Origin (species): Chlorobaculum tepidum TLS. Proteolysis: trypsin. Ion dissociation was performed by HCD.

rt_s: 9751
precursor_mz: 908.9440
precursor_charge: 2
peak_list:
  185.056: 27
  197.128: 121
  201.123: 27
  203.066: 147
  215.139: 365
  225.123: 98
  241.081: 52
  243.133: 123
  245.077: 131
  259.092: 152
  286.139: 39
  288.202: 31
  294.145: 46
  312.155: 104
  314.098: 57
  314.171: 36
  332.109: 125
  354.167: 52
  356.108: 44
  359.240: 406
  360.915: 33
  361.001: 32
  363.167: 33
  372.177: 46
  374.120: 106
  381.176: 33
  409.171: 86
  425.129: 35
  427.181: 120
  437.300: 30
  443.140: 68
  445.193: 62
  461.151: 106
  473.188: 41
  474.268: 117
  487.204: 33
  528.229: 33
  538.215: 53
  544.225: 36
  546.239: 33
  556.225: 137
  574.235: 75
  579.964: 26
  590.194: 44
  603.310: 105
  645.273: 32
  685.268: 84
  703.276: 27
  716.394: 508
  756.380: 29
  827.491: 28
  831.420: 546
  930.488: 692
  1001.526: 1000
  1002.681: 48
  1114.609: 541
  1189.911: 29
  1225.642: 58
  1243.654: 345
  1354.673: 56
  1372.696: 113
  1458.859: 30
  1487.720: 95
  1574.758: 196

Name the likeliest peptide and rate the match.
ELSDEELAVDIEDAIR (very strong)

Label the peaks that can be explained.
185.056: SD-H2O internal; 201.123: LS internal; 203.066: SD internal; 215.139: a2; 225.123: b2-H2O; 241.081: EE-H2O internal; 243.133: b2; 245.077: DE internal; 259.092: EE internal; 286.139: AVD internal; 288.202: y2; 312.155: b3-H2O; 314.098: SDE-H2O internal; 314.171: ELA internal; 332.109: SDE internal; 354.167: EEL-H2O internal; 356.108: DEE-H2O internal; 359.240: y3; 372.177: EEL internal; 374.120: DEE internal; 427.181: b4-H2O; 445.193: b4; 461.151: SDEE internal; 473.188: DIED internal; 474.268: y4; 487.204: DEEL internal; 546.239: a5; 556.225: b5-H2O; 574.235: b5; 603.310: y5; 685.268: b6-H2O; 703.276: b6; 716.394: y6; 831.420: y7; 930.488: y8; 1001.526: y9; 1114.609: y10; 1225.642: y11-H2O; 1243.654: y11; 1354.673: y12-H2O; 1372.696: y12; 1487.720: y13; 1574.758: y14

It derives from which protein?
Uncharacterized protein (CT1773, Q8KBL3), residues 117 to 132.

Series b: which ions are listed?
b2, b4, b5 and b6.

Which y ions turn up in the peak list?
y2, y3, y4, y5, y6, y7, y8, y9, y10, y11, y12, y13 and y14.